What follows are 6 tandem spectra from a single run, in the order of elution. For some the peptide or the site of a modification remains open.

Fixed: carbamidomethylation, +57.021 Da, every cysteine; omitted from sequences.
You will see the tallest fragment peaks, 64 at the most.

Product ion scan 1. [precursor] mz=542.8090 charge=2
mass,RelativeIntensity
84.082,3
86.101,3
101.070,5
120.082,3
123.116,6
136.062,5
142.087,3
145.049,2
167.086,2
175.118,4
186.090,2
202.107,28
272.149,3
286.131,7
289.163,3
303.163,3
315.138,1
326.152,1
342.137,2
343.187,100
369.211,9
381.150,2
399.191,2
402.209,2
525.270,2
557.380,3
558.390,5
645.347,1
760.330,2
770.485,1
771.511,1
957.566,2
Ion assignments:
101.070 → imm(Q)
175.118 → y1
343.187 → b3
369.211 → y3
645.347 → y5
Ranking:
1. LQTPYIPPR: 70%

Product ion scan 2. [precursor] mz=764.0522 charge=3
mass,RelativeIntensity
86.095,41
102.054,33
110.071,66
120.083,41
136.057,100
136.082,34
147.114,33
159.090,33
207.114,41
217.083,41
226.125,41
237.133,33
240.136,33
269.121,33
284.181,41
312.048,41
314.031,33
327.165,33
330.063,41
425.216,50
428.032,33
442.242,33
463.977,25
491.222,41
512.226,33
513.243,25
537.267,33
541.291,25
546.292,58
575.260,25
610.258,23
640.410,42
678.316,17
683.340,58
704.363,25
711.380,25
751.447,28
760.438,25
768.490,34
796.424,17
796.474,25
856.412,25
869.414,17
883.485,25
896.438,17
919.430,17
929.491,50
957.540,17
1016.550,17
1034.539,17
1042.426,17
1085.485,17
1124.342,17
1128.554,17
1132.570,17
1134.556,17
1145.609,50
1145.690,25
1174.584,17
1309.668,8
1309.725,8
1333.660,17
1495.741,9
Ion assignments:
102.054 → imm(E)
110.071 → imm(H)
120.083 → imm(F)
159.090 → imm(W)
425.216 → b4-NH3
442.242 → b4
513.243 → int EFVH
541.291 → b5
546.292 → y4
683.340 → y5
796.474 → b8
883.485 → b9
929.491 → y7
1128.554 → b11-NH3
1145.609 → b11
Ranking:
1. RGVEVVGVSFDSEFVHNAWR: 90%

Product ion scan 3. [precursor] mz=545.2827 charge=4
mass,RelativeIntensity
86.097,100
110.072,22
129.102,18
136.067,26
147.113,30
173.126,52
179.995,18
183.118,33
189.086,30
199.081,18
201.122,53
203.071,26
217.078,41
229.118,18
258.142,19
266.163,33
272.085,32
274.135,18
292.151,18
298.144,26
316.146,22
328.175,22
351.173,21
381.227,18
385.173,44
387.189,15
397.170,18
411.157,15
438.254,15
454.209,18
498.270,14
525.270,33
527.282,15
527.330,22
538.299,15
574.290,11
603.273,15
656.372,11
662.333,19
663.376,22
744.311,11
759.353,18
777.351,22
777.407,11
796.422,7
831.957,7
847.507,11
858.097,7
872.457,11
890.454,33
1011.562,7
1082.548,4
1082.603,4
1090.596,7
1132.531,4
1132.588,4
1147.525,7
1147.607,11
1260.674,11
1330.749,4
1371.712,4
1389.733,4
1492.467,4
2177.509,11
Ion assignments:
86.097 → imm(L/I)
110.072 → imm(H)
129.102 → y1-H2O
147.113 → y1
173.126 → int IS-CO
183.118 → int IS-H2O
201.122 → int IS
203.071 → b2
229.118 → int DI
258.142 → int LGS
266.163 → y2-H2O
298.144 → b3-H2O
316.146 → b3
381.227 → y3
385.173 → b4-H2O
387.189 → int SELG
438.254 → y4
498.270 → b5-H2O
525.270 → y5
574.290 → y11^2
662.333 → y6
759.353 → y7-H2O
777.351 → y7
831.957 → y16^2
872.457 → y8-H2O
890.454 → y8
1090.596 → y10
1147.607 → y11
1260.674 → y12
1371.712 → y13-H2O
1389.733 → y13
Ranking:
1. SDISISVSELGSLLDHSGPHK: 99%

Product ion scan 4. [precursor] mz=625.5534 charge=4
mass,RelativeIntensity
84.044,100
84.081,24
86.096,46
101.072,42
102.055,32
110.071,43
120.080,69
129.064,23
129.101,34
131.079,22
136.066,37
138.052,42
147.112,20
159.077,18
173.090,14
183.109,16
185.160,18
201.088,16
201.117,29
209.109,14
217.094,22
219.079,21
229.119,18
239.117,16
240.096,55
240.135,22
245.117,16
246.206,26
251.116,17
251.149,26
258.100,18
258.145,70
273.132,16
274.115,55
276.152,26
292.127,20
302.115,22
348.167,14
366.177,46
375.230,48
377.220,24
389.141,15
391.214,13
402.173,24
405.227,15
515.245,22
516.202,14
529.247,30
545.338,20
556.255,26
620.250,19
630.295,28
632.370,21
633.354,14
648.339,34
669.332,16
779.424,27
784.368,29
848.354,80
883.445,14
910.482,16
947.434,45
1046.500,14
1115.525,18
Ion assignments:
84.044 → imm(E-H2O)
84.081 → imm(K-NH3)
86.096 → imm(L/I)
101.072 → imm(Q)
102.055 → imm(E)
110.071 → imm(H)
120.080 → imm(F)
129.101 → y1-H2O
147.112 → y1
219.079 → b2
258.145 → y2-H2O
276.152 → y2
292.127 → a3
302.115 → b3-H2O
366.177 → int HLD
375.230 → y3
402.173 → int TYH
529.247 → int YHLD
545.338 → y5
556.255 → b5-CH4SO
620.250 → b5
632.370 → y6
648.339 → y11^2
669.332 → b6-CH4SO
779.424 → y7
784.368 → b7-CH4SO
848.354 → b7
883.445 → b8-CH4SO
910.482 → y8
947.434 → b8
1046.500 → b9
1115.525 → b10-H2O
Ranking:
1. AM(ox)TYHLDVVSAEQQMFSGLVEK: 99%

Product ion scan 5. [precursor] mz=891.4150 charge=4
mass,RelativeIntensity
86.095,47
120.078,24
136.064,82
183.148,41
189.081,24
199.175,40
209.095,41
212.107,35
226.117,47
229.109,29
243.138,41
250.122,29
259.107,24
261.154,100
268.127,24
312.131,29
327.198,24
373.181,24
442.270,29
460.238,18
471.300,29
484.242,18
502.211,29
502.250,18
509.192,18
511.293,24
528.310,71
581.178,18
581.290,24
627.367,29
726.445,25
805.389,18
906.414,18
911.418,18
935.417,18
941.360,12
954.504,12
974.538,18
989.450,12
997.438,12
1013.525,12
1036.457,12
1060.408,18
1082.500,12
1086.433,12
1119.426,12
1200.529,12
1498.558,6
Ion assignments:
86.095 → imm(L/I)
120.078 → imm(F)
199.175 → a2
261.154 → y2
327.198 → int NLV
471.300 → b4
502.211 → int PSTSE
511.293 → y5-NH3
528.310 → y5
627.367 → y6
726.445 → y7
974.538 → b9
Ranking:
1. IIFPSTSEVYGMCTDNNFDEDSSNLVVGPINK: 60%

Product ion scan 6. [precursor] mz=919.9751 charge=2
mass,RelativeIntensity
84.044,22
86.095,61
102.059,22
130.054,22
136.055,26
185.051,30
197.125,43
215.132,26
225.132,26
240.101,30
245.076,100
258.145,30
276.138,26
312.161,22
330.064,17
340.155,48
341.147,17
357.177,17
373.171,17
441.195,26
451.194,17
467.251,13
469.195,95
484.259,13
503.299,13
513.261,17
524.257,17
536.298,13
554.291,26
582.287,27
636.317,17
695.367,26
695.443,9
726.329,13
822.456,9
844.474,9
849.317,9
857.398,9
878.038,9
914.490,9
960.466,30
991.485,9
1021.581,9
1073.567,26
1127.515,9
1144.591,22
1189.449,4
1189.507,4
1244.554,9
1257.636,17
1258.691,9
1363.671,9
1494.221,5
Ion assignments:
84.044 → a1
86.095 → imm(L/I)
102.059 → imm(E)
197.125 → a2
225.132 → b2
245.076 → int DE
258.145 → y2-H2O
312.161 → a3
340.155 → b3
357.177 → int ELN
373.171 → y3-NH3
441.195 → a4
451.194 → b4-H2O
469.195 → b4
503.299 → y4
554.291 → a5
582.287 → b5
695.367 → b6
960.466 → y8
1073.567 → y9
1144.591 → y10
1257.636 → y11
Ranking:
1. (pyro)-QLDEIIAIAEQELNEK: 90%

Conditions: Phosphoproteomic-style LC-MS/MS runs of what is probably Klebsiella pneumoniae, with peptides enriched by hydroxy acid-modified metal oxide chromatography (HAMMOC). Runs include enriched samples, a precipitate fraction and a magA-labelled sample set, each in duplicate. The proteins were cleaved with trypsin.